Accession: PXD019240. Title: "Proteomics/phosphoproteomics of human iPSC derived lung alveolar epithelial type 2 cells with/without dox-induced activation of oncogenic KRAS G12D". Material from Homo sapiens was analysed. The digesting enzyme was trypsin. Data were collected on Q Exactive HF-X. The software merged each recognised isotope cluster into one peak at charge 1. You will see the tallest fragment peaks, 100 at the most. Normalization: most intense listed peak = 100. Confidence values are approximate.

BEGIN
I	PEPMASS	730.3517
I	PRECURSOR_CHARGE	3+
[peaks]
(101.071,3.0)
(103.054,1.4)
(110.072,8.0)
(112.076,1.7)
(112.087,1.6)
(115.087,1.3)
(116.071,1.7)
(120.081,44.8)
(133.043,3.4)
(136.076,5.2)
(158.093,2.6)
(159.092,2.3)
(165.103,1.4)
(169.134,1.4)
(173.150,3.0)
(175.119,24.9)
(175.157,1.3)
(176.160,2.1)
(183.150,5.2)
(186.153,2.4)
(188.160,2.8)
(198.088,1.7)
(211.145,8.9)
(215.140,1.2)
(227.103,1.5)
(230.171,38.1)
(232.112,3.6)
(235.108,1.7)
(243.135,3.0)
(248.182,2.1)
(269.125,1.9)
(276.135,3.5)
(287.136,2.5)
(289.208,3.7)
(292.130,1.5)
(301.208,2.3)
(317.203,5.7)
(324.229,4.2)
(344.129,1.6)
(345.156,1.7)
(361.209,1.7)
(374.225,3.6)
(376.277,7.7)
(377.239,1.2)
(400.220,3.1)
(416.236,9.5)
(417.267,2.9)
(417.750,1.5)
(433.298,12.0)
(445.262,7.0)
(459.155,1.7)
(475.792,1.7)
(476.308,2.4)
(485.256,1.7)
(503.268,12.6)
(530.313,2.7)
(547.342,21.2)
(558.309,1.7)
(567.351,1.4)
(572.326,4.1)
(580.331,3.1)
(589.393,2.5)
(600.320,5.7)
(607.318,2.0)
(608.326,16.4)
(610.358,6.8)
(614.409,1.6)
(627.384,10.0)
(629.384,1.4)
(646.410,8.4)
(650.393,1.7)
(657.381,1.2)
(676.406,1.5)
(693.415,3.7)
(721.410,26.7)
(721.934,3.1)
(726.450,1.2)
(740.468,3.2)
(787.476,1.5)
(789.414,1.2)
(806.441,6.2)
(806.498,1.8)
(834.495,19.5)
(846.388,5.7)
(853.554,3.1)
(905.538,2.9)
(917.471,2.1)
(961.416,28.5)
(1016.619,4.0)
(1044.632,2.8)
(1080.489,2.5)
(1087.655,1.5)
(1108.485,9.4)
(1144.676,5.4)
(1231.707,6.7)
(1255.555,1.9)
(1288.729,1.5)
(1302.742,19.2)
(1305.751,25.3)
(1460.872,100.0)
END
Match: [TMT6plex]-ADSPMDDFFQC[Carbamidomethyl]VNGK[TMT6plex]
Match probability: 0.99
Mods: a TMT 6/10/11-plex tag on the N-terminus, carbamidomethylation on C11 and a TMT 6/10/11-plex tag on K15
Molecular formula: C89[13C]8H147N21[15N]2O30S2
Theoretical neutral mass: 2188.0335 Da
Precursor error: -0.1 ppm
Backbone bonds with an ion: 13 of 14
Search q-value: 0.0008
From protein: Complement factor I (CFI, P05156)
Protein positions: 219-233
Protein's organism: Homo sapiens
Precursor neutral mass: 2188.033 Da
Order not fixed by the main ion series: M5-D6
Ion assignments: Imm-Q at 101.071 | Imm-F at 120.081 | Imm-C(cam) at 133.043 | whole tag at 230.171 | b1 at 301.208 | int(PMD) at 344.129 | y1 at 376.277 | b2 at 416.236 | y2 at 433.298 | int(PMDD) at 459.155 | b3-H2O at 485.256 | b3 at 503.268 | y3-NH3 at 530.313 | y3 at 547.342 | a4 at 572.326 | b4 at 600.320 | y4-NH3 at 629.384 | y4 at 646.410 | y5-NH3 at 789.414 | y5 at 806.441 | b6 at 846.388 | y6-NH3 at 917.471 | b7 at 961.416 | a8 at 1080.489 | b8 at 1108.485 | b9 at 1255.555